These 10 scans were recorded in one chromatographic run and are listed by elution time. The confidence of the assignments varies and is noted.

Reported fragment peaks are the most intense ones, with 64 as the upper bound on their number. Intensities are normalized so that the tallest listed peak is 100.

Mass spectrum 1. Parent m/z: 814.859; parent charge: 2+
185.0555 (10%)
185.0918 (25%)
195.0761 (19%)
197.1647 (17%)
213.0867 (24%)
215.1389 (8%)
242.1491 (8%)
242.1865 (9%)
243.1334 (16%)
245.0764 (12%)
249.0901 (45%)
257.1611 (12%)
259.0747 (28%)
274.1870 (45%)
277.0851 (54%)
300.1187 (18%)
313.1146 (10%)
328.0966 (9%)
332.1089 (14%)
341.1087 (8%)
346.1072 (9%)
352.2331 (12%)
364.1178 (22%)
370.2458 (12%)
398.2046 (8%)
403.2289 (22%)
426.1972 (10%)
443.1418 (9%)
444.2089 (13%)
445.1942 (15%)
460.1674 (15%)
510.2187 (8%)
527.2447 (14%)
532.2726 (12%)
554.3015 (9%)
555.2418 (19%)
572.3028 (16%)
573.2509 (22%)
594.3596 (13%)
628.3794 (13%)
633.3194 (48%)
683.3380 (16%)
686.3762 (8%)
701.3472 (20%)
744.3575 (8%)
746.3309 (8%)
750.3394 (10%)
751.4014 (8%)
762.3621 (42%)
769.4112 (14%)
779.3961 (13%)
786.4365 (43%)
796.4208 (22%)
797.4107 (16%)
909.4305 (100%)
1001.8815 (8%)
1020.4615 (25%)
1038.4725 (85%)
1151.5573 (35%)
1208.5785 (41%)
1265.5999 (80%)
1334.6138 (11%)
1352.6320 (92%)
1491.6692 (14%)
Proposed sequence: M(+15.99)ESGGLEFETEEVR 99%
Mods: oxidation on M1; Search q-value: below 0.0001
Peak identities:
185.0555 (10%) [unassigned]
185.0918 (25%) [unassigned]
195.0761 (19%) [unassigned]
197.1647 (17%) [unassigned]
213.0867 (24%) [b2-64]
215.1389 (8%) [int. LE-28]
242.1491 (8%) [unassigned]
242.1865 (9%) [unassigned]
243.1334 (16%) [int. LE]
245.0764 (12%) [unassigned]
249.0901 (45%) [a2]
257.1611 (12%) [y2-17]
259.0747 (28%) [b2-18]
274.1870 (45%) [y2]
277.0851 (54%) [b2]
300.1187 (18%) [b3-64]
313.1146 (10%) [unassigned]
328.0966 (9%) [unassigned]
332.1089 (14%) [unassigned]
341.1087 (8%) [unassigned]
346.1072 (9%) [b3-18]
352.2331 (12%) [unassigned]
364.1178 (22%) [b3]
370.2458 (12%) [unassigned]
398.2046 (8%) [unassigned]
403.2289 (22%) [y3]
426.1972 (10%) [unassigned]
443.1418 (9%) [unassigned]
444.2089 (13%) [unassigned]
445.1942 (15%) [unassigned]
460.1674 (15%) [unassigned]
510.2187 (8%) [unassigned]
527.2447 (14%) [b6-64]
532.2726 (12%) [y4]
554.3015 (9%) [unassigned]
555.2418 (19%) [unassigned]
572.3028 (16%) [unassigned]
573.2509 (22%) [unassigned]
594.3596 (13%) [unassigned]
628.3794 (13%) [unassigned]
633.3194 (48%) [y5]
683.3380 (16%) [unassigned]
686.3762 (8%) [unassigned]
701.3472 (20%) [unassigned]
744.3575 (8%) [y6-18]
746.3309 (8%) [unassigned]
750.3394 (10%) [unassigned]
751.4014 (8%) [unassigned]
762.3621 (42%) [y6]
769.4112 (14%) [unassigned]
779.3961 (13%) [unassigned]
786.4365 (43%) [unassigned]
796.4208 (22%) [unassigned]
797.4107 (16%) [unassigned]
909.4305 (100%) [y7]
1001.8815 (8%) [unassigned]
1020.4615 (25%) [y8-18]
1038.4725 (85%) [y8]
1151.5573 (35%) [y9]
1208.5785 (41%) [y10]
1265.5999 (80%) [y11]
1334.6138 (11%) [y12-18]
1352.6320 (92%) [y12]
1491.6692 (14%) [unassigned]

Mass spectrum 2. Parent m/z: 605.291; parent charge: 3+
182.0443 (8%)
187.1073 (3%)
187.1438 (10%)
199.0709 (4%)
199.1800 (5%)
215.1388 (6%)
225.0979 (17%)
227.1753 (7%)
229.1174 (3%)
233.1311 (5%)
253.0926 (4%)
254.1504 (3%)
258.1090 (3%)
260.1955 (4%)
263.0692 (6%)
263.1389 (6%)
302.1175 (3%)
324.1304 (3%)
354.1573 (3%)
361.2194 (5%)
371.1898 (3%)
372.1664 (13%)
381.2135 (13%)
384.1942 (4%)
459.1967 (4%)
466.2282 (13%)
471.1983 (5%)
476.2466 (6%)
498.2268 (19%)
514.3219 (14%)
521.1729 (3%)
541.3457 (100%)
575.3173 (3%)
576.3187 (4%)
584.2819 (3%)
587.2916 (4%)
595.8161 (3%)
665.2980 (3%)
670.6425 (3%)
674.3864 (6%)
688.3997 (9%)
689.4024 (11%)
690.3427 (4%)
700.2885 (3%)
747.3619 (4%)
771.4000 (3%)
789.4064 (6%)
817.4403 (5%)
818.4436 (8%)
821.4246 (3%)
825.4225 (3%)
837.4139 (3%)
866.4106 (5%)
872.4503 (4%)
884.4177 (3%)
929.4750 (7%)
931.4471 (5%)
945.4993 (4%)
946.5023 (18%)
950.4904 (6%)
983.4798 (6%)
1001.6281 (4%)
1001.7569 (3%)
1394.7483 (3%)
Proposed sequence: TPFTM(+15.99)ALTSTGAANSEAK 60%
Peak identities:
182.0443 (8%) [unassigned]
187.1073 (3%) [unassigned]
187.1438 (10%) [unassigned]
199.0709 (4%) [unassigned]
199.1800 (5%) [unassigned]
215.1388 (6%) [unassigned]
225.0979 (17%) [unassigned]
227.1753 (7%) [unassigned]
229.1174 (3%) [unassigned]
233.1311 (5%) [unassigned]
253.0926 (4%) [unassigned]
254.1504 (3%) [unassigned]
258.1090 (3%) [unassigned]
260.1955 (4%) [unassigned]
263.0692 (6%) [unassigned]
263.1389 (6%) [unassigned]
302.1175 (3%) [unassigned]
324.1304 (3%) [unassigned]
354.1573 (3%) [unassigned]
361.2194 (5%) [unassigned]
371.1898 (3%) [unassigned]
372.1664 (13%) [unassigned]
381.2135 (13%) [unassigned]
384.1942 (4%) [unassigned]
459.1967 (4%) [unassigned]
466.2282 (13%) [unassigned]
471.1983 (5%) [unassigned]
476.2466 (6%) [unassigned]
498.2268 (19%) [unassigned]
514.3219 (14%) [unassigned]
521.1729 (3%) [unassigned]
541.3457 (100%) [unassigned]
575.3173 (3%) [unassigned]
576.3187 (4%) [unassigned]
584.2819 (3%) [unassigned]
587.2916 (4%) [unassigned]
595.8161 (3%) [unassigned]
665.2980 (3%) [b6]
670.6425 (3%) [unassigned]
674.3864 (6%) [unassigned]
688.3997 (9%) [unassigned]
689.4024 (11%) [unassigned]
690.3427 (4%) [y7]
700.2885 (3%) [unassigned]
747.3619 (4%) [y8]
771.4000 (3%) [unassigned]
789.4064 (6%) [unassigned]
817.4403 (5%) [unassigned]
818.4436 (8%) [unassigned]
821.4246 (3%) [unassigned]
825.4225 (3%) [unassigned]
837.4139 (3%) [unassigned]
866.4106 (5%) [unassigned]
872.4503 (4%) [unassigned]
884.4177 (3%) [unassigned]
929.4750 (7%) [unassigned]
931.4471 (5%) [unassigned]
945.4993 (4%) [unassigned]
946.5023 (18%) [unassigned]
950.4904 (6%) [unassigned]
983.4798 (6%) [unassigned]
1001.6281 (4%) [unassigned]
1001.7569 (3%) [unassigned]
1394.7483 (3%) [unassigned]
Probable second peptide in the scan: DM(+15.99)QELVDSVR, 2+, precursor 604.28. Ions: b2 263.07, y3 361.22, y4 476.25, y5 575.32, y6 688.40, y7 817.44, y8 945.50

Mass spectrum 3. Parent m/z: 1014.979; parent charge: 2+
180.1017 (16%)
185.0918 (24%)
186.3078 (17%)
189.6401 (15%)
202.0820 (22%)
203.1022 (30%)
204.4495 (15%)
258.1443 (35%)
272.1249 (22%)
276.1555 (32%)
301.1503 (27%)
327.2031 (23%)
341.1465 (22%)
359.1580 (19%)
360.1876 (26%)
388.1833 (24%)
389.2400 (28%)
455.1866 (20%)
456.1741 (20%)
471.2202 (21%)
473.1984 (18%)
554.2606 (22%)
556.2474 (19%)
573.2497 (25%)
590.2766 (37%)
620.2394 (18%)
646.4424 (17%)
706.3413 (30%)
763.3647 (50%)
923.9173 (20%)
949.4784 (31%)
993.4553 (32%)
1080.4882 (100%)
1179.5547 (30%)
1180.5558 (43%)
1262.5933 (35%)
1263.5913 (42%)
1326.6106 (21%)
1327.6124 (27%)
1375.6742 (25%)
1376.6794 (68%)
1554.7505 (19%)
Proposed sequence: TTSSNVLM(+15.99)VSTEGGMEIEK 99%
Mods: oxidation on M8; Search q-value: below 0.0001
Peak identities:
180.1017 (16%) [unassigned]
185.0918 (24%) [b2-18]
186.3078 (17%) [unassigned]
189.6401 (15%) [unassigned]
202.0820 (22%) [int. SN]
203.1022 (30%) [b2]
204.4495 (15%) [unassigned]
258.1443 (35%) [y2-18]
272.1249 (22%) [b3-18]
276.1555 (32%) [y2]
301.1503 (27%) [int. SNV]
327.2031 (23%) [int. NVL]
341.1465 (22%) [unassigned]
359.1580 (19%) [b4-18]
360.1876 (26%) [unassigned]
388.1833 (24%) [int. SSNV]
389.2400 (28%) [y3]
455.1866 (20%) [unassigned]
456.1741 (20%) [unassigned]
471.2202 (21%) [unassigned]
473.1984 (18%) [b5-18]
554.2606 (22%) [unassigned]
556.2474 (19%) [unassigned]
573.2497 (25%) [b6-17]
590.2766 (37%) [b6]
620.2394 (18%) [unassigned]
646.4424 (17%) [unassigned]
706.3413 (30%) [y6]
763.3647 (50%) [y7]
923.9173 (20%) [unassigned]
949.4784 (31%) [unassigned]
993.4553 (32%) [y9]
1080.4882 (100%) [y10]
1179.5547 (30%) [y11]
1180.5558 (43%) [y11 iso1]
1262.5933 (35%) [y12-64]
1263.5913 (42%) [y12-64 iso1]
1326.6106 (21%) [unassigned]
1327.6124 (27%) [unassigned]
1375.6742 (25%) [y13-64]
1376.6794 (68%) [unassigned]
1554.7505 (19%) [unassigned]

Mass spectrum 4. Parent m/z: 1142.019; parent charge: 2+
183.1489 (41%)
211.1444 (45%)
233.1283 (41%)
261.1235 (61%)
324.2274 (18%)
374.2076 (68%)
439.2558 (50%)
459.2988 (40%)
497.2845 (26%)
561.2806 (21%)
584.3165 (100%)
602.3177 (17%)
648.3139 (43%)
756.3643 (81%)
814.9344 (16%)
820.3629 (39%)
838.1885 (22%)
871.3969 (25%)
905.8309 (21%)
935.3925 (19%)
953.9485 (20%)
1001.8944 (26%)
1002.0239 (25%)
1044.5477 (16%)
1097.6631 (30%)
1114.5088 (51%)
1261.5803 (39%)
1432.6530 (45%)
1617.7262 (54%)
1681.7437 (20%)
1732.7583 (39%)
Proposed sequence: YPLIDGQGNFGSVDGDSPAAM(+15.99)R 90%
Mods: oxidation on M21; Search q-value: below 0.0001
Peak identities:
183.1489 (41%) [int. PL-28]
211.1444 (45%) [int. PL]
233.1283 (41%) [a2]
261.1235 (61%) [b2]
324.2274 (18%) [int. PLI]
374.2076 (68%) [b3]
439.2558 (50%) [int. PLID]
459.2988 (40%) [unassigned]
497.2845 (26%) [y5-64]
561.2806 (21%) [y5]
584.3165 (100%) [y6-64]
602.3177 (17%) [b5]
648.3139 (43%) [y6]
756.3643 (81%) [y8-64]
814.9344 (16%) [unassigned]
820.3629 (39%) [y8]
838.1885 (22%) [unassigned]
871.3969 (25%) [y9-64]
905.8309 (21%) [unassigned]
935.3925 (19%) [y9]
953.9485 (20%) [unassigned]
1001.8944 (26%) [unassigned]
1002.0239 (25%) [unassigned]
1044.5477 (16%) [unassigned]
1097.6631 (30%) [unassigned]
1114.5088 (51%) [y12-64]
1261.5803 (39%) [y13-64]
1432.6530 (45%) [y15-64]
1617.7262 (54%) [b16-18]
1681.7437 (20%) [unassigned]
1732.7583 (39%) [y18-64]

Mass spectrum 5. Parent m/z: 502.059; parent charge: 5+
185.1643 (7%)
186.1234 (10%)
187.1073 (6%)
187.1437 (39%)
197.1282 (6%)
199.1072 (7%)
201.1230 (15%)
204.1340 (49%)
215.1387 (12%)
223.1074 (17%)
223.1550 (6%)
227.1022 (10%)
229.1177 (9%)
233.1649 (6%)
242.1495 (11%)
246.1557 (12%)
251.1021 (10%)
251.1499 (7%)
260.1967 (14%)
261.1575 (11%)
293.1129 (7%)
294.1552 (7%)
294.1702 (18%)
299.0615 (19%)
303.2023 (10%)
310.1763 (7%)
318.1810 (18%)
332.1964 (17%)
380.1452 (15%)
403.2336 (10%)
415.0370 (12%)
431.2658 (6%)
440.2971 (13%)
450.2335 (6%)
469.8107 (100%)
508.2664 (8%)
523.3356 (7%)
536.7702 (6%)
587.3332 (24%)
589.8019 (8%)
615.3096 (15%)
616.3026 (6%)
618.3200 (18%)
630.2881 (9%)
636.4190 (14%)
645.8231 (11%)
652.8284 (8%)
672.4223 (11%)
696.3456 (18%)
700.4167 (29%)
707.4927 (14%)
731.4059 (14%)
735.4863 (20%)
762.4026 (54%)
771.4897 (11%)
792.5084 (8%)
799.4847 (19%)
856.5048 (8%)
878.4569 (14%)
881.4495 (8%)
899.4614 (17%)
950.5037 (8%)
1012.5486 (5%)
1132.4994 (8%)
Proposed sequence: VGVHIADVSHYVPENSALDKEAR 90%
Mods: none; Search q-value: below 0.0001
Peak identities:
185.1643 (7%) [unassigned]
186.1234 (10%) [unassigned]
187.1073 (6%) [unassigned]
187.1437 (39%) [unassigned]
197.1282 (6%) [unassigned]
199.1072 (7%) [unassigned]
201.1230 (15%) [unassigned]
204.1340 (49%) [unassigned]
215.1387 (12%) [unassigned]
223.1074 (17%) [unassigned]
223.1550 (6%) [unassigned]
227.1022 (10%) [unassigned]
229.1177 (9%) [unassigned]
233.1649 (6%) [unassigned]
242.1495 (11%) [unassigned]
246.1557 (12%) [y2]
251.1021 (10%) [unassigned]
251.1499 (7%) [unassigned]
260.1967 (14%) [unassigned]
261.1575 (11%) [unassigned]
293.1129 (7%) [unassigned]
294.1552 (7%) [unassigned]
294.1702 (18%) [unassigned]
299.0615 (19%) [unassigned]
303.2023 (10%) [unassigned]
310.1763 (7%) [unassigned]
318.1810 (18%) [unassigned]
332.1964 (17%) [unassigned]
380.1452 (15%) [unassigned]
403.2336 (10%) [unassigned]
415.0370 (12%) [unassigned]
431.2658 (6%) [unassigned]
440.2971 (13%) [unassigned]
450.2335 (6%) [unassigned]
469.8107 (100%) [unassigned]
508.2664 (8%) [b10^2]
523.3356 (7%) [unassigned]
536.7702 (6%) [unassigned]
587.3332 (24%) [unassigned]
589.8019 (8%) [b11^2]
615.3096 (15%) [y11^2]
616.3026 (6%) [unassigned]
618.3200 (18%) [y5]
630.2881 (9%) [unassigned]
636.4190 (14%) [unassigned]
645.8231 (11%) [unassigned]
652.8284 (8%) [unassigned]
672.4223 (11%) [unassigned]
696.3456 (18%) [unassigned]
700.4167 (29%) [unassigned]
707.4927 (14%) [unassigned]
731.4059 (14%) [y6]
735.4863 (20%) [unassigned]
762.4026 (54%) [unassigned]
771.4897 (11%) [unassigned]
792.5084 (8%) [unassigned]
799.4847 (19%) [unassigned]
856.5048 (8%) [unassigned]
878.4569 (14%) [unassigned]
881.4495 (8%) [unassigned]
899.4614 (17%) [unassigned]
950.5037 (8%) [unassigned]
1012.5486 (5%) [unassigned]
1132.4994 (8%) [unassigned]
Probable second peptide in the scan: RGLLM(+15.99)LVGK, 2+, precursor 501.81. Ions: y2 204.13, y3 303.20, b4 440.30, b5 587.33, b6 700.42, b7 799.48, b8 856.50

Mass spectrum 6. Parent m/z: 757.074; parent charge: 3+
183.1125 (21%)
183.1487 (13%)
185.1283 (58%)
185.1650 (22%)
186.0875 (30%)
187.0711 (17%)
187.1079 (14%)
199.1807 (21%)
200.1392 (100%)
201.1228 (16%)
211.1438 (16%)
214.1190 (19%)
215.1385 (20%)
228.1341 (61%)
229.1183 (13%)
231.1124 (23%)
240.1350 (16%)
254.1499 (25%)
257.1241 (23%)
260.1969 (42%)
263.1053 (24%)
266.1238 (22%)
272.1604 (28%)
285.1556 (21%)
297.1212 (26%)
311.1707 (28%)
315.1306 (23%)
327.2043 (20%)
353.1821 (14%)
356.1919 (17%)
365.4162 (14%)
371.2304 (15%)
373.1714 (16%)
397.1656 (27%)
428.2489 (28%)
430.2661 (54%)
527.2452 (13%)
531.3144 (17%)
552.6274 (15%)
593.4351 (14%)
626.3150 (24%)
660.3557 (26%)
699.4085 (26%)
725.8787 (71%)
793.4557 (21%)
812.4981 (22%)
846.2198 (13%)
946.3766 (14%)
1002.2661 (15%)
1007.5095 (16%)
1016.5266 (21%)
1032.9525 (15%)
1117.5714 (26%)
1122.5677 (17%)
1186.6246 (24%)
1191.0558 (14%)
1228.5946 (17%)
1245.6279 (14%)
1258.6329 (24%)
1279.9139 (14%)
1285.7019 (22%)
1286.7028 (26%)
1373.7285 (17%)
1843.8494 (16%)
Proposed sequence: IAANVADQLKQTENIGDVEIK 90%
Mods: none; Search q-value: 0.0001
Peak identities:
183.1125 (21%) [unassigned]
183.1487 (13%) [unassigned]
185.1283 (58%) [b2]
185.1650 (22%) [unassigned]
186.0875 (30%) [unassigned]
187.0711 (17%) [unassigned]
187.1079 (14%) [unassigned]
199.1807 (21%) [unassigned]
200.1392 (100%) [unassigned]
201.1228 (16%) [unassigned]
211.1438 (16%) [unassigned]
214.1190 (19%) [unassigned]
215.1385 (20%) [unassigned]
228.1341 (61%) [unassigned]
229.1183 (13%) [unassigned]
231.1124 (23%) [unassigned]
240.1350 (16%) [unassigned]
254.1499 (25%) [unassigned]
257.1241 (23%) [unassigned]
260.1969 (42%) [y2]
263.1053 (24%) [unassigned]
266.1238 (22%) [unassigned]
272.1604 (28%) [unassigned]
285.1556 (21%) [unassigned]
297.1212 (26%) [unassigned]
311.1707 (28%) [unassigned]
315.1306 (23%) [unassigned]
327.2043 (20%) [unassigned]
353.1821 (14%) [b4-17]
356.1919 (17%) [unassigned]
365.4162 (14%) [unassigned]
371.2304 (15%) [y3-18]
373.1714 (16%) [unassigned]
397.1656 (27%) [unassigned]
428.2489 (28%) [unassigned]
430.2661 (54%) [unassigned]
527.2452 (13%) [unassigned]
531.3144 (17%) [unassigned]
552.6274 (15%) [unassigned]
593.4351 (14%) [unassigned]
626.3150 (24%) [unassigned]
660.3557 (26%) [y6]
699.4085 (26%) [unassigned]
725.8787 (71%) [unassigned]
793.4557 (21%) [unassigned]
812.4981 (22%) [unassigned]
846.2198 (13%) [unassigned]
946.3766 (14%) [unassigned]
1002.2661 (15%) [unassigned]
1007.5095 (16%) [unassigned]
1016.5266 (21%) [y9]
1032.9525 (15%) [unassigned]
1117.5714 (26%) [y10]
1122.5677 (17%) [unassigned]
1186.6246 (24%) [unassigned]
1191.0558 (14%) [unassigned]
1228.5946 (17%) [y11-17]
1245.6279 (14%) [y11]
1258.6329 (24%) [unassigned]
1279.9139 (14%) [unassigned]
1285.7019 (22%) [unassigned]
1286.7028 (26%) [unassigned]
1373.7285 (17%) [y12]
1843.8494 (16%) [unassigned]

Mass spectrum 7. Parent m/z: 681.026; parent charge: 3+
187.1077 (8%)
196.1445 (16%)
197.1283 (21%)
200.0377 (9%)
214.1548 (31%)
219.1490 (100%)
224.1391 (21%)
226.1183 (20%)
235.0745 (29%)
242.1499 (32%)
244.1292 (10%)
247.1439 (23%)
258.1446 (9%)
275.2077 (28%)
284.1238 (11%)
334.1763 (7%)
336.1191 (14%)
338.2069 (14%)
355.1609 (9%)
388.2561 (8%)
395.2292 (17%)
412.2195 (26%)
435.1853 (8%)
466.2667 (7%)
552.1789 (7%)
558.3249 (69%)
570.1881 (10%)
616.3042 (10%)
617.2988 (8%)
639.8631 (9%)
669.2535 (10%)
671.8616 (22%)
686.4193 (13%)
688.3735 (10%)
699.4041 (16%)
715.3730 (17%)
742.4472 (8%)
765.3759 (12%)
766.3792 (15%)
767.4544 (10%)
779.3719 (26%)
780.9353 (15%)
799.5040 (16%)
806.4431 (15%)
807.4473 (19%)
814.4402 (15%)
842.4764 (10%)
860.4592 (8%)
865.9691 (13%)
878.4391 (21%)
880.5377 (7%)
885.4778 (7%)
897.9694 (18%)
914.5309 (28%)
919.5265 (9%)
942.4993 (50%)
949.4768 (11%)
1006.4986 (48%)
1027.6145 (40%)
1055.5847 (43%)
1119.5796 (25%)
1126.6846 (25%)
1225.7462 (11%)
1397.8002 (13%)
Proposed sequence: FVSM(+15.99)YGDVVLDLKPADKK 99%
Mods: oxidation on M4; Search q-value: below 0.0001
Peak identities:
187.1077 (8%) [y3-17^2]
196.1445 (16%) [unassigned]
197.1283 (21%) [unassigned]
200.0377 (9%) [unassigned]
214.1548 (31%) [unassigned]
219.1490 (100%) [a2]
224.1391 (21%) [unassigned]
226.1183 (20%) [unassigned]
235.0745 (29%) [unassigned]
242.1499 (32%) [unassigned]
244.1292 (10%) [unassigned]
247.1439 (23%) [b2]
258.1446 (9%) [unassigned]
275.2077 (28%) [y2]
284.1238 (11%) [int. PAD]
334.1763 (7%) [b3]
336.1191 (14%) [int. YGD]
338.2069 (14%) [unassigned]
355.1609 (9%) [unassigned]
388.2561 (8%) [unassigned]
395.2292 (17%) [unassigned]
412.2195 (26%) [int. KPAD]
435.1853 (8%) [int. YGDV]
466.2667 (7%) [unassigned]
552.1789 (7%) [unassigned]
558.3249 (69%) [y5]
570.1881 (10%) [unassigned]
616.3042 (10%) [unassigned]
617.2988 (8%) [unassigned]
639.8631 (9%) [unassigned]
669.2535 (10%) [unassigned]
671.8616 (22%) [unassigned]
686.4193 (13%) [y6]
688.3735 (10%) [unassigned]
699.4041 (16%) [y13^2]
715.3730 (17%) [unassigned]
742.4472 (8%) [unassigned]
765.3759 (12%) [unassigned]
766.3792 (15%) [unassigned]
767.4544 (10%) [unassigned]
779.3719 (26%) [unassigned]
780.9353 (15%) [y14^2]
799.5040 (16%) [y7]
806.4431 (15%) [unassigned]
807.4473 (19%) [unassigned]
814.4402 (15%) [unassigned]
842.4764 (10%) [unassigned]
860.4592 (8%) [unassigned]
865.9691 (13%) [y16-64^2]
878.4391 (21%) [unassigned]
880.5377 (7%) [unassigned]
885.4778 (7%) [unassigned]
897.9694 (18%) [y16^2]
914.5309 (28%) [y8]
919.5265 (9%) [unassigned]
942.4993 (50%) [unassigned]
949.4768 (11%) [unassigned]
1006.4986 (48%) [unassigned]
1027.6145 (40%) [y9]
1055.5847 (43%) [unassigned]
1119.5796 (25%) [unassigned]
1126.6846 (25%) [y10]
1225.7462 (11%) [y11]
1397.8002 (13%) [y13]
Probable second peptide in the scan: QLIGAVTNM(+15.99)IER, 2+, precursor 680.87. Ions: b2 242.15, y6 779.37, y7 878.44, y8 949.48, y9 1006.50, y10 1119.58

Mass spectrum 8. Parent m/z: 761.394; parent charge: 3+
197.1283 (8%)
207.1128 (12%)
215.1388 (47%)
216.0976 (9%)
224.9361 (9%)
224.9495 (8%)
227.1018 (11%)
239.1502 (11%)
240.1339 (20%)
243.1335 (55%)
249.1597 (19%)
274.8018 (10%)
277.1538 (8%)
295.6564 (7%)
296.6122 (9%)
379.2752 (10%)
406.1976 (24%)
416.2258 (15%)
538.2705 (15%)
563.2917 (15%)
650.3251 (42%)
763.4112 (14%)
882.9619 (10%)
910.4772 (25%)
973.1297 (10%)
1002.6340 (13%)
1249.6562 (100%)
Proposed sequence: IEYLEEQKPELFLSFGSPR 90%
Mods: none; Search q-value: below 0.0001
Peak identities:
197.1283 (8%) [unassigned]
207.1128 (12%) [unassigned]
215.1388 (47%) [a2]
216.0976 (9%) [unassigned]
224.9361 (9%) [unassigned]
224.9495 (8%) [unassigned]
227.1018 (11%) [int. PE]
239.1502 (11%) [unassigned]
240.1339 (20%) [unassigned]
243.1335 (55%) [b2]
249.1597 (19%) [int. YL-28]
274.8018 (10%) [unassigned]
277.1538 (8%) [int. YL]
295.6564 (7%) [unassigned]
296.6122 (9%) [unassigned]
379.2752 (10%) [unassigned]
406.1976 (24%) [b3]
416.2258 (15%) [y4]
538.2705 (15%) [unassigned]
563.2917 (15%) [y5]
650.3251 (42%) [y6]
763.4112 (14%) [y7]
882.9619 (10%) [unassigned]
910.4772 (25%) [y8]
973.1297 (10%) [unassigned]
1002.6340 (13%) [unassigned]
1249.6562 (100%) [y11]

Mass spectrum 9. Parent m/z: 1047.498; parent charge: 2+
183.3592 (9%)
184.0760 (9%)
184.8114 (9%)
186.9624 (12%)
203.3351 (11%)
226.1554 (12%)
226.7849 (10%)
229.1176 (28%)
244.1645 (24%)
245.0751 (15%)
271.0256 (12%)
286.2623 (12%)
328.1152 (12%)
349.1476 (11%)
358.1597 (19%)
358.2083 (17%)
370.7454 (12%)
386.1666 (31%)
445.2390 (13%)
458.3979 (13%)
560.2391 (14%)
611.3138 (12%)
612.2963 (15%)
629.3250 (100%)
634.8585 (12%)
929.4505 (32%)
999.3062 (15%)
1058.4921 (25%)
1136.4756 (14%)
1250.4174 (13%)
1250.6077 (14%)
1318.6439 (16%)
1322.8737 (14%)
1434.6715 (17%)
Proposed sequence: LDEFGVDFIEGGWPSSNPK 99%
Mods: none; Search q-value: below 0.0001
Peak identities:
183.3592 (9%) [unassigned]
184.0760 (9%) [unassigned]
184.8114 (9%) [unassigned]
186.9624 (12%) [unassigned]
203.3351 (11%) [unassigned]
226.1554 (12%) [y2-18]
226.7849 (10%) [unassigned]
229.1176 (28%) [b2]
244.1645 (24%) [y2]
245.0751 (15%) [int. DE]
271.0256 (12%) [unassigned]
286.2623 (12%) [unassigned]
328.1152 (12%) [unassigned]
349.1476 (11%) [unassigned]
358.1597 (19%) [b3]
358.2083 (17%) [y3]
370.7454 (12%) [unassigned]
386.1666 (31%) [int. PSSN]
445.2390 (13%) [y4]
458.3979 (13%) [unassigned]
560.2391 (14%) [unassigned]
611.3138 (12%) [y6-18]
612.2963 (15%) [y6-17]
629.3250 (100%) [y6]
634.8585 (12%) [unassigned]
929.4505 (32%) [y9]
999.3062 (15%) [unassigned]
1058.4921 (25%) [y10]
1136.4756 (14%) [unassigned]
1250.4174 (13%) [unassigned]
1250.6077 (14%) [unassigned]
1318.6439 (16%) [y12]
1322.8737 (14%) [unassigned]
1434.6715 (17%) [unassigned]

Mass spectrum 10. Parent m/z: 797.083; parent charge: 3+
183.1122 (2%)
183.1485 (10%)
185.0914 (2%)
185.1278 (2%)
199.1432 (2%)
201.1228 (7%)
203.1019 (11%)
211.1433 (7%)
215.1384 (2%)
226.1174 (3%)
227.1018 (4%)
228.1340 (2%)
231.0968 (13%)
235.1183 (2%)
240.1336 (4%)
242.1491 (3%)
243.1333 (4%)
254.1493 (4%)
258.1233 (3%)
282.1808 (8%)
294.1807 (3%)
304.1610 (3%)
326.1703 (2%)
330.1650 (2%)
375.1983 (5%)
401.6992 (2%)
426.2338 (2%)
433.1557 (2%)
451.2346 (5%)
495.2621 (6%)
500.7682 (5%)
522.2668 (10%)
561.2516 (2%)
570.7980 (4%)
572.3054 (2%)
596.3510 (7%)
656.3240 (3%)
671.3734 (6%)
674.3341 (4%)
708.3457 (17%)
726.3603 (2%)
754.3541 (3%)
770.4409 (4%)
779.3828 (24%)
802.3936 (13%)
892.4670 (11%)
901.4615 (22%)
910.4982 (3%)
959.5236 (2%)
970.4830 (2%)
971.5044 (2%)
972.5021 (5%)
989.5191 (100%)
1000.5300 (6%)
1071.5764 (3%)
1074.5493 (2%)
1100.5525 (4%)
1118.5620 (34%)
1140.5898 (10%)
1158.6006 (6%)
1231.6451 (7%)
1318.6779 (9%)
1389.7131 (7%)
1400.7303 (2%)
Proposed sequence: TESDKLQVVASIEPLAWFAER 99%
Mods: none; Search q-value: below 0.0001
Peak identities:
183.1122 (2%) [int. SI-18]
183.1485 (10%) [int. PL-28]
185.0914 (2%) [unassigned]
185.1278 (2%) [int. LA]
199.1432 (2%) [int. VV]
201.1228 (7%) [int. SI]
203.1019 (11%) [a2]
211.1433 (7%) [int. PL]
215.1384 (2%) [int. IE-28]
226.1174 (3%) [unassigned]
227.1018 (4%) [int. EP]
228.1340 (2%) [int. QV]
231.0968 (13%) [b2]
235.1183 (2%) [unassigned]
240.1336 (4%) [unassigned]
242.1491 (3%) [int. LQ]
243.1333 (4%) [int. IE]
254.1493 (4%) [unassigned]
258.1233 (3%) [int. AW]
282.1808 (8%) [int. PLA]
294.1807 (3%) [unassigned]
304.1610 (3%) [y2]
326.1703 (2%) [unassigned]
330.1650 (2%) [int. SIE]
375.1983 (5%) [y3]
401.6992 (2%) [b7^2]
426.2338 (2%) [unassigned]
433.1557 (2%) [b4]
451.2346 (5%) [b8^2]
495.2621 (6%) [y8^2]
500.7682 (5%) [b9^2]
522.2668 (10%) [y4]
561.2516 (2%) [b5]
570.7980 (4%) [b11-18^2]
572.3054 (2%) [unassigned]
596.3510 (7%) [unassigned]
656.3240 (3%) [b6-18]
671.3734 (6%) [unassigned]
674.3341 (4%) [b6]
708.3457 (17%) [y5]
726.3603 (2%) [unassigned]
754.3541 (3%) [unassigned]
770.4409 (4%) [unassigned]
779.3828 (24%) [y6]
802.3936 (13%) [b7]
892.4670 (11%) [y7]
901.4615 (22%) [b8]
910.4982 (3%) [unassigned]
959.5236 (2%) [unassigned]
970.4830 (2%) [unassigned]
971.5044 (2%) [y8-18]
972.5021 (5%) [y8-17]
989.5191 (100%) [y8]
1000.5300 (6%) [b9]
1071.5764 (3%) [b10]
1074.5493 (2%) [unassigned]
1100.5525 (4%) [y9-18]
1118.5620 (34%) [y9]
1140.5898 (10%) [b11-18]
1158.6006 (6%) [b11]
1231.6451 (7%) [y10]
1318.6779 (9%) [y11]
1389.7131 (7%) [y12]
1400.7303 (2%) [b13]

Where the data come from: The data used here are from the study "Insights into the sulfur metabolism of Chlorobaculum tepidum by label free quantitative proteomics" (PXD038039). Species of origin: Chlorobaculum tepidum TLS. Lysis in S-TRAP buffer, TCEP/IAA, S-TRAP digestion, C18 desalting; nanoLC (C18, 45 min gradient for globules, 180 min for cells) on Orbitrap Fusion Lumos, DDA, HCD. Conditions of this sample: material: whole cell lysate; time: 20 hours post incubation. Digestion: trypsin. Spectra were acquired by HCD fragmentation.